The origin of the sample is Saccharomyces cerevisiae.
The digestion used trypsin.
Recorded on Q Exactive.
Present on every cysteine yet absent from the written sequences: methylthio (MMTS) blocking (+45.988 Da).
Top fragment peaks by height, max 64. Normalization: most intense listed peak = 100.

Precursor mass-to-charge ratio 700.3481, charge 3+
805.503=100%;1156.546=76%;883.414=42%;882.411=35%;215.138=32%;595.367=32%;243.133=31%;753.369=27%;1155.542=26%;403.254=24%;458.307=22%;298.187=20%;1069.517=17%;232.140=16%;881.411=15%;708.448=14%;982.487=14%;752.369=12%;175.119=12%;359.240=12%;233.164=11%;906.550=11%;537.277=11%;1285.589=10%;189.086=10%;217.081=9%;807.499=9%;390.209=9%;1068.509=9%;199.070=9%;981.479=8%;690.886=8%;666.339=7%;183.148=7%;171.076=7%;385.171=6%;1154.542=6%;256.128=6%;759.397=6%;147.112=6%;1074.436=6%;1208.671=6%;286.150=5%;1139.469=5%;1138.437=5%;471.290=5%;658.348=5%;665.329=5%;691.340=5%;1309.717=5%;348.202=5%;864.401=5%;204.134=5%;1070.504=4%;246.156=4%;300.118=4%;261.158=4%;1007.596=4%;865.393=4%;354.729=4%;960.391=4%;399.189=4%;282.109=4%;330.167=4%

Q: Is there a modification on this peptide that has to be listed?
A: No.

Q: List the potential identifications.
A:
* ESTDDNKTSNTTPLHVLAR - 99%

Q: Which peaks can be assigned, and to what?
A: y(1) at 175.119, a(2) at 189.086, b(2)-H2O at 199.070, b(2) at 217.081, y(2) at 246.156, y(5)(2+) at 298.187, b(3)-H2O at 300.118, int(PLH) at 348.202, y(6)(2+) at 354.729, y(3) at 359.240, y(7)(2+) at 403.254, y(4) at 458.307, y(5) at 595.367, y(6) at 708.448, y(7) at 805.503, y(8) at 906.550, b(9)-H2O at 960.391, y(9) at 1007.596, b(10)-H2O at 1074.436, y(11) at 1208.671, y(12) at 1309.717

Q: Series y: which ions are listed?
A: y1, y2, y3, y4, y5, y6, y7, y8, y9, y11 and y12.

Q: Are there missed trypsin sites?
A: 1, namely after K7.

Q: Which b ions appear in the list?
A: b2.

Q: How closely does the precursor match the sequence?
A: Computed m/z 700.3503, giving -3.1 ppm error.